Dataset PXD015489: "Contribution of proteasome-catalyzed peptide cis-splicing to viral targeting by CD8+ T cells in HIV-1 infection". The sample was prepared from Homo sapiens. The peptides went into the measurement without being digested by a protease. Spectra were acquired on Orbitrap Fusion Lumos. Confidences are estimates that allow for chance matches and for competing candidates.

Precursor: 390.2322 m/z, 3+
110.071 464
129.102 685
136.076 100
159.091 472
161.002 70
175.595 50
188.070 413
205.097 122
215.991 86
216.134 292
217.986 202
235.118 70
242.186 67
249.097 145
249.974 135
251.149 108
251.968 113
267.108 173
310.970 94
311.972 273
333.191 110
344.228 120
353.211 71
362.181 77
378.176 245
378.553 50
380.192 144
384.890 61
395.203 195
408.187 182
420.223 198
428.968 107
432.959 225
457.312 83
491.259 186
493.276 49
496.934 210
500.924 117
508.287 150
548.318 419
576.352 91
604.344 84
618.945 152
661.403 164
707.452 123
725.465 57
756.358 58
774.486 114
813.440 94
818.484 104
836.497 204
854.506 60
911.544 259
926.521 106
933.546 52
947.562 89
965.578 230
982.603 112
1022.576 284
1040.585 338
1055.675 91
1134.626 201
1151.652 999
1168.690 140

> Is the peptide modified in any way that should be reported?
No modification to report.

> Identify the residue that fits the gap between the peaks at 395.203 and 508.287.
The gap equals 113.084 and corresponds to leucine or isoleucine (L/I), which has a residue mass of 113.084.

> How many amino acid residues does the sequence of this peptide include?
It has 9 residues.

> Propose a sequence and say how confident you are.
KEHLLKSKW
P(correct): 99%

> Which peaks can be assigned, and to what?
[(205.10, "y1 +W"), (333.19, "y2 +K"), (420.22, "y3 +S"), (548.32, "y4 +K"), (661.40, "y5 +L"), (774.49, "y6 +L"), (911.54, "y7 +H"), (1040.59, "y8 +E"), (395.20, "b3 +KEH"), (508.29, "b4 +L"), (836.50, "b7 +LKS"), (1022.58, "y8-H2O"), (378.18, "b3-NH3"), (491.26, "b4-NH3"), (604.34, "b5-NH3"), (818.48, "b7-H2O"), (947.56, "b8-NH3"), (344.23, "int KSK"), (362.18, "int EHL-H2O"), (380.19, "int EHL"), (457.31, "int LKSK"), (493.28, "int EHLL"), (110.07, "H immonium"), (159.09, "W immonium")]

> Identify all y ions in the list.
y1, y2, y3, y4, y5, y6, y7 and y8.

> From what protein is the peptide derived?
Translation initiation factor eIF2B subunit epsilon (EIF2B5, Q13144), residues 103 to 111.

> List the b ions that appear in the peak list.
b3, b4 and b7.